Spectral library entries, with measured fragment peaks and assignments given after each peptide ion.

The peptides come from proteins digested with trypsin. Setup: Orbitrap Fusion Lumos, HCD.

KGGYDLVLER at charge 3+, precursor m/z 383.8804
110.071 (177)
129.102 (258)
173.128 (450)
175.118 (612) "y1"
178.210 (335)
185.164 (747)
213.158 (217)
233.164 (153)
243.133 (131)
277.189 (165)
282.921 (245)
288.202 (372)
304.160 (294) "y2"
311.961 (224)
366.026 (162)
401.699 (129)
406.208 (122) "b4"
417.244 (1000) "y3"
431.237 (117)
482.304 (119)
503.222 (181) "b5-H2O"
516.312 (440) "y4"
521.232 (468) "b5"
553.342 (341)
553.373 (268)
578.302 (393)
613.184 (121)
629.322 (174)
634.315 (286) "b6"
634.733 (99)
696.272 (108)
1130.994 (128)
Assignment confidence: 0.99